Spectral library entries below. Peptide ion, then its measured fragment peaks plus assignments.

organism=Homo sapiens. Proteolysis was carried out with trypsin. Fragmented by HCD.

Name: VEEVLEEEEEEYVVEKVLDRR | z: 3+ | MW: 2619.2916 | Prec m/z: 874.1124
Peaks
ion 1083.046: 100 y17^2+ 13C
ion 1026.504: 75 y16^2+ 13C
ion 358.162: 66 b3
ion 229.119: 61 b2
ion 1082.546: 55 y17^2+
ion 201.124: 47 a2
ion 129.103: 47
ion 961.983: 45 y15^2+ 13C
ion 1026.003: 41 y16^2+
ion 1197.103: 37 y19^2+ 13C
ion 1132.581: 31 y18^2+ 13C
ion 455.251: 25
ion 897.461: 22 y14^2+ 13C
ion 175.119: 22 y1
ion 961.479: 21 y15^2+
ion 331.221: 20 y2
ion 307.144: 20
ion 1017.497: 19 y16-NH3^2+
ion 120.081: 19
ion 875.788: 19
ion 964.497: 17
ion 136.076: 17 Y immonium
ion 457.230: 17 b4
ion 147.113: 16
ion 896.961: 16 y14^2+
ion 842.410: 15
ion 1196.601: 14 y19^2+
ion 1132.079: 14 y18^2+
ion 110.072: 14
ion 1042.493: 13
ion 342.167: 13
ion 568.335: 11
ion 913.452: 11
ion 832.941: 11 y13^2+ 13C
ion 1063.564: 11
ion 243.135: 10
ion 226.119: 10
ion 259.093: 10
ion 420.228: 10
ion 471.246: 10 int EEVL
ion 1016.997: 10 y16-H2O^2+
ion 741.365: 10
ion 890.453: 9
ion 1278.676: 9
ion 1038.500: 9
ion 429.235: 8 a4
ion 1060.035: 8
ion 832.440: 8 y13^2+
ion 533.313: 8
ion 215.140: 8
ion 1188.094: 7 y19-NH3^2+
ion 183.113: 7
ion 185.165: 7
ion 102.055: 7 E immonium
ion 406.144: 7
ion 130.087: 7
ion 953.477: 7
ion 983.492: 6
ion 1074.542: 6
ion 767.918: 6 y12^2+
ion 1261.620: 6
ion 159.092: 6
ion 322.188: 6
ion 340.150: 6 b3-H2O
Probability: 99%

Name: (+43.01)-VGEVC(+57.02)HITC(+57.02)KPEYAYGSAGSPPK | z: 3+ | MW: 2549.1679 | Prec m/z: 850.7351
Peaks
ion 740.368: 100
ion 341.219: 52 y3
ion 342.201: 45
ion 129.102: 29 y1-H2O
ion 1354.683: 25
ion 836.393: 24
ion 1353.693: 22
ion 863.426: 20 y9
ion 700.360: 18 y8
ion 1352.688: 18
ion 1323.619: 17 y13
ion 229.118: 16
ion 244.165: 16 y2
ion 147.113: 15 y1
ion 110.072: 15 H immonium
ion 115.087: 15 a1
ion 474.238: 14
ion 1097.517: 13 y11
ion 934.465: 13 y10
ion 136.076: 13 Y immonium
ion 329.146: 12 b3
ion 473.235: 12
ion 175.119: 12
ion 691.426: 12
ion 199.181: 12
ion 662.316: 10 y13^2+
ion 227.103: 10
ion 143.082: 10 b1
ion 853.455: 10
ion 845.053: 10 parent-NH3^3+
ion 1062.489: 10 y19^2+ 13C
ion 227.176: 9
ion 370.689: 9
ion 286.139: 9 int GEV
ion 832.416: 8
ion 251.150: 8
ion 982.470: 8
ion 786.431: 8
ion 343.200: 8
ion 623.378: 7
ion 1194.656: 7
ion 842.918: 7
ion 455.285: 7
ion 201.123: 7
ion 1204.552: 7 y22^2+
ion 725.299: 7 b6
ion 833.402: 7
ion 529.275: 7
ion 461.203: 7 int PEYA
ion 130.087: 7 y1-NH3
ion 913.443: 7 y17^2+
ion 981.982: 7 y18^2+
ion 807.428: 7
ion 226.119: 7
ion 700.842: 7
ion 830.398: 6
ion 169.133: 6
ion 1099.495: 6
ion 803.373: 6 y22^3+
ion 390.168: 6 int PEY
ion 726.363: 6 y14^2+
ion 1227.556: 6 b10
ion 427.291: 6
ion 1061.993: 6 y19^2+
Probability: 99%